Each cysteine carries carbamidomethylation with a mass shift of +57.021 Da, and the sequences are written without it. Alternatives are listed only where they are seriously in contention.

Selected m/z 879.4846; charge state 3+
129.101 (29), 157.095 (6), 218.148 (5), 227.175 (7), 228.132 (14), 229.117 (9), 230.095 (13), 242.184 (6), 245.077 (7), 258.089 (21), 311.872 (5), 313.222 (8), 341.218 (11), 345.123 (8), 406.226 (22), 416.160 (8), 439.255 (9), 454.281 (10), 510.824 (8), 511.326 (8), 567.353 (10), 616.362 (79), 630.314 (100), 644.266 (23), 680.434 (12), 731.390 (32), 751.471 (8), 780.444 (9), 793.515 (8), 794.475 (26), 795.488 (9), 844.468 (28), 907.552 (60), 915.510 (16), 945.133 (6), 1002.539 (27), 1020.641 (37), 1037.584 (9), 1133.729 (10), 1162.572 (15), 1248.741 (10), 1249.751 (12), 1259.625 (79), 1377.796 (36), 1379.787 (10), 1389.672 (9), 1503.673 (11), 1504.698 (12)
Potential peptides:
- GVAIKPEVLLLDEPCSALDPISTAK [very likely]
Calculated mass: 2635.4143 Da | Cleavages seen: 17 of 24 | Precursor neutral mass: 2635.432 Da
Identified fragments:
ion	m/z
a2+	129.101
b2+	157.095
y2+	218.148
internal-LL	227.175
b3+	228.132
internal-EV	229.117
internal-PC-CO	230.095
internal-IK	242.184
internal-DE	245.077
internal-PC	258.089
a4+	313.222
b4+	341.218
internal-PCS	345.123
y4+	406.226
internal-PCSA	416.160
internal-PEVL	439.255
b9++	454.281
b10++	510.824
b10++ iso1	511.326
b11++	567.353
y6+	616.362
y12++	630.314
internal-PCSALD	644.266
y7+	731.390
b8+	794.475
y8+	844.468
b9+	907.552
y9+	915.510
y10+	1002.539
b10+	1020.641
b11+	1133.729
y11+	1162.572
b12+	1248.741
b12+ iso1	1249.751
y12+	1259.625
b13+	1377.796
y14+	1503.673

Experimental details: The digest was prepared with trypsin. Note that the data were acquired on Orbitrap Exploris 480 with HCD fragmentation.